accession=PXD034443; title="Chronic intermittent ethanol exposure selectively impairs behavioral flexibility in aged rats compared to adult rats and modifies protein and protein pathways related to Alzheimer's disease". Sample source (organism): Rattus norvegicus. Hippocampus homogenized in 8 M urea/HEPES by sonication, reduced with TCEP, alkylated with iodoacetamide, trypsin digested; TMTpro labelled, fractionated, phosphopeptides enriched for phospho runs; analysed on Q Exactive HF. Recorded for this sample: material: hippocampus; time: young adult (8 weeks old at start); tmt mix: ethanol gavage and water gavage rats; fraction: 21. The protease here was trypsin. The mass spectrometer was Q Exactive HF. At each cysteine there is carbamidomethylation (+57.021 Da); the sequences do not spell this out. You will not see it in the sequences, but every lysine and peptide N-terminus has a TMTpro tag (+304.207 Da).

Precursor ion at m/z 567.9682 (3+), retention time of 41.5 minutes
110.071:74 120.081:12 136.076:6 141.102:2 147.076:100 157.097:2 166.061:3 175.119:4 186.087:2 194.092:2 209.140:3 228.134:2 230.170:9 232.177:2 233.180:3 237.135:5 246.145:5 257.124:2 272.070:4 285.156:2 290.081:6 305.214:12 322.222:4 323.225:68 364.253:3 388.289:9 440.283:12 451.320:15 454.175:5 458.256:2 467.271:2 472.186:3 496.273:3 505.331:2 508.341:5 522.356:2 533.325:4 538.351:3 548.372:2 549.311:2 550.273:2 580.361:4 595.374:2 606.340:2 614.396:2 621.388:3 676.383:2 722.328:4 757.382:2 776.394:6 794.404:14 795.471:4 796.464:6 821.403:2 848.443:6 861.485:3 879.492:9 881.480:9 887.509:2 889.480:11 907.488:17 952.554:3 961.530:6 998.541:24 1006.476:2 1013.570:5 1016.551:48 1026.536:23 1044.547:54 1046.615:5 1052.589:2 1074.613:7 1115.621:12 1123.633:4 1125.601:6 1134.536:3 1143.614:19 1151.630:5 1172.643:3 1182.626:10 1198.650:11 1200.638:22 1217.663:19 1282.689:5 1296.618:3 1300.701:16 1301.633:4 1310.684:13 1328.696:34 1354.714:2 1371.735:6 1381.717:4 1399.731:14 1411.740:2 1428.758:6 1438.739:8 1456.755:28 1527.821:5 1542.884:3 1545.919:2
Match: ECISIHVGQAGVQ
Conf.: 99%
Mods: only the fixed ones | Chemical formula: C66[13C]7H121N19[15N]2O23S | Theoretical neutral mass: 1700.8840 Da | Precursor mass error: -0.7 ppm | Share of listed intensity explained: 61% | Backbone bonds with an ion: 9 of 12 | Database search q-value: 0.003 | Neutral mass: 1700.883 Da | Termini: one end was not made by the enzyme
Peak assignments: 110.07 -> immonium H, 147.08 -> y1, 157.10 -> int VG, 186.09 -> int GQ, 209.14 -> int HV-CO, 228.13 -> y2-H2O, 237.14 -> int HV, 246.15 -> y2, 257.12 -> int GQA, 285.16 -> y3-H2O, 305.21 -> tag ion, 776.39 -> b4-H2O, 794.40 -> b4, 879.49 -> a5, 889.48 -> b5-H2O, 907.49 -> b5, 1016.55 -> a6, 1026.54 -> b6-H2O, 1044.55 -> b6, 1115.62 -> a7, 1125.60 -> b7-H2O, 1143.61 -> b7, 1172.64 -> a8, 1182.63 -> b8-H2O, 1200.64 -> b8, 1300.70 -> a9, 1310.68 -> b9-H2O, 1328.70 -> b9, 1371.74 -> a10, 1381.72 -> b10-H2O, 1399.73 -> b10, 1428.76 -> a11, 1438.74 -> b11-H2O, 1456.76 -> b11